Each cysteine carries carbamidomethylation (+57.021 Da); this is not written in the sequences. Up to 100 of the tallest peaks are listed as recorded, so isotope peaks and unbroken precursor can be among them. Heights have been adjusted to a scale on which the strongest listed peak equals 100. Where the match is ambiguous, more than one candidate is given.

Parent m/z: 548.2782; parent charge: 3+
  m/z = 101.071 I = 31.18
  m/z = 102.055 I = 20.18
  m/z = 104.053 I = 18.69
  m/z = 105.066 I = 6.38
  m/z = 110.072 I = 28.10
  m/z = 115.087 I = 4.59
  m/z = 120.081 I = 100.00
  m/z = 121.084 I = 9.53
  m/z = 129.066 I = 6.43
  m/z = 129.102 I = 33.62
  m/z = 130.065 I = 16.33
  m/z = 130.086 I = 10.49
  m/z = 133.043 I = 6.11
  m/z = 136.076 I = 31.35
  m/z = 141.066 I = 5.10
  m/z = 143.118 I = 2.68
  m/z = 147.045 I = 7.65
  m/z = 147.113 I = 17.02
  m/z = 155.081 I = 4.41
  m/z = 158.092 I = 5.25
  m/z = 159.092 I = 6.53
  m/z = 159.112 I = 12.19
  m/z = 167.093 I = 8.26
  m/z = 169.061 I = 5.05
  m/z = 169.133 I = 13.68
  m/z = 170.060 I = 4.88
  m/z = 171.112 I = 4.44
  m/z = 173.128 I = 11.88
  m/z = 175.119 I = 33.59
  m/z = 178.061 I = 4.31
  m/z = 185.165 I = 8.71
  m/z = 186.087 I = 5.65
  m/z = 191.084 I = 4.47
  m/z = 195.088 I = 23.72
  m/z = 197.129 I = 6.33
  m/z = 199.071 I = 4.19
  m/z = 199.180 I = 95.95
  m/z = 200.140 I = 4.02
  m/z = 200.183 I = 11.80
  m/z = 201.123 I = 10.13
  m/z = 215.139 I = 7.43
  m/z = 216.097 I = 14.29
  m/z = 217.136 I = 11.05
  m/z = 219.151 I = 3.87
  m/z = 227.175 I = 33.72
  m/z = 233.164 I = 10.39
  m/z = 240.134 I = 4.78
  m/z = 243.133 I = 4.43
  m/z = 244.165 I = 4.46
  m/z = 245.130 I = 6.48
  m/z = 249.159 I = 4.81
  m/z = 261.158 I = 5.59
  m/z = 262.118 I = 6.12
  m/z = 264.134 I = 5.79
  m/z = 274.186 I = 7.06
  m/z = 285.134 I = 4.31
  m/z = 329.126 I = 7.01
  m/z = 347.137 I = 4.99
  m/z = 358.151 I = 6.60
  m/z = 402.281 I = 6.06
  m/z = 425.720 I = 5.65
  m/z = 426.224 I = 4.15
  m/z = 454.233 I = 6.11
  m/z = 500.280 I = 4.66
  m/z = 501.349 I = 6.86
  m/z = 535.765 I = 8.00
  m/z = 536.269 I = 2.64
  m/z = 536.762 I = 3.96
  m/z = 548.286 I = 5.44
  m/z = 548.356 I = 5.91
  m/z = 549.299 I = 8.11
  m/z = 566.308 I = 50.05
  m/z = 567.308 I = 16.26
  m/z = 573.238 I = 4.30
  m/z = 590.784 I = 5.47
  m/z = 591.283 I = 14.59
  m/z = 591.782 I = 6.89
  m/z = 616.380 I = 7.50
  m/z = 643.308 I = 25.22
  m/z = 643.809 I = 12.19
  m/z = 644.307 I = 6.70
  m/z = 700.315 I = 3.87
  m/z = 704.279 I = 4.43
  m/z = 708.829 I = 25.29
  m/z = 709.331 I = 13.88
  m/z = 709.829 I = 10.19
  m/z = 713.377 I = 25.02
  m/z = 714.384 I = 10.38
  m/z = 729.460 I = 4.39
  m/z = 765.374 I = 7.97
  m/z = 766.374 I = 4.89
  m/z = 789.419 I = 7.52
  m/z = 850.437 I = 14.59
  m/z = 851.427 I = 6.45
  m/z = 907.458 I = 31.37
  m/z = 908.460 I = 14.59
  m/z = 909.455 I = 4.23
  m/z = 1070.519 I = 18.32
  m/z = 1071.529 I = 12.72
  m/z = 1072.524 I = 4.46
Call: LLMSQYGHFPFFR
Assignment confidence: 0.99
Other possibilities: none close
Formula: C80H111N19O17S
Theoretical neutral mass: 1641.8126 Da
Error: +0.1 ppm
Bond coverage: 9 of 12
Observed mass: 1641.813 Da
Order not shown by the fragments: S4-Q5, P10-F12
Peak annotations: 120.081 immonium F, 199.180 a2, 566.308 y4, 227.175 b2, 175.119 y1, 907.458 y7, 136.076 immonium Y, 101.071 immonium Q, 110.072 immonium H, 708.829 y11^2, 643.308 y10^2, 713.377 y5, 195.088 internal-GH, 104.053 immonium M, 1070.519 y8, 567.308 y4+i, 591.283 y9-NH3^2, 850.437 y6, 908.460 y7+i, 216.097 internal-SQ, 709.331 y11^2+i, 1071.529 y8+i, 643.809 y10^2+i, 200.183 a2+i, 217.136 internal-LM-CO, 714.384 y5+i, 709.829 y11^2+2i, 121.084 immonium F+i, 167.093 internal-GH-CO, 535.765 y8^2, 765.374 y12^2, 329.126 internal-MSQ-H2O, 591.782 y9-NH3^2+i, 644.307 y10^2+2i, 358.151 internal-YGH, 245.130 internal-LM, 454.233 y7^2, 425.720 y6^2, 158.092 y1-NH3, 347.137 internal-MSQ, 1072.524 y8+2i, 285.134 internal-HF, 426.224 y6^2+i, 700.315 y11-NH3^2, 536.269 y8^2+i

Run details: Taxonomy: Homo sapiens. Recorded for this sample: strain: primary erythroid progenitor (CFU-E) cells; material: whole cell lysate; clinical group: healthy donor; treatment: unstimulated, growth factor deprived; method: label-free LC-MS/MS, Q Exactive. The protein sample was treated with trypsin for digestion. Fragmentation type: HCD.